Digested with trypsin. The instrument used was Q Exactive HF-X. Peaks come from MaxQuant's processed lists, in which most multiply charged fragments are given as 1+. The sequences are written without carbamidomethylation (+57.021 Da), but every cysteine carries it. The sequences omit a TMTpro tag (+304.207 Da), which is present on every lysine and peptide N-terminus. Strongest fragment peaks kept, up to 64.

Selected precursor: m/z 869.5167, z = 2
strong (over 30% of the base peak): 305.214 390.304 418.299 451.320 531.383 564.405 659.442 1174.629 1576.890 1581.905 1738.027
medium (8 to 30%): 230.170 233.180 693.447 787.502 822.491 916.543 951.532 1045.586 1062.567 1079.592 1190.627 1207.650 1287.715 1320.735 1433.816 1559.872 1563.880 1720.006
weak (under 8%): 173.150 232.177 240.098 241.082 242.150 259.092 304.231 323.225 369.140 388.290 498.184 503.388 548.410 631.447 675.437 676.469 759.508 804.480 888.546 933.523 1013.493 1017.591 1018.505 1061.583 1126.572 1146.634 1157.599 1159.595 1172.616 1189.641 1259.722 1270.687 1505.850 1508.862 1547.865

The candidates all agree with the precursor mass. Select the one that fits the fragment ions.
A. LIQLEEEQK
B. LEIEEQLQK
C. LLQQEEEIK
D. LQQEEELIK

Result: C, LLQQEEEIK.

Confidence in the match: high
Annotated peaks: 451.320 [y1], 564.405 [y2], 693.447 [y3], 822.491 [y4], 951.532 [y5], 1079.592 [y6], 1207.650 [y7], 1320.735 [y8], 418.299 [b1], 531.383 [b2], 659.442 [b3], 787.502 [b4], 916.543 [b5], 1045.586 [b6], 1174.629 [b7], 1287.715 [b8], 675.437 [y3-H2O], 804.480 [y4-H2O], 933.523 [y5-H2O], 1061.583 [y6-H2O], 1062.567 [y6-NH3], 1189.641 [y7-H2O], 1190.627 [y7-NH3], 1157.599 [b7-NH3], 1270.687 [b8-NH3], 390.304 [a1], 503.388 [a2], 631.447 [a3], 759.508 [a4], 888.546 [a5], 1017.591 [a6], 1146.634 [a7], 1259.722 [a8], 1738.027 [precursor], 241.082 [int(EE-H2O)], 242.150 [int(LQ)], 259.092 [int(EE)], 305.214 [cleaved tag]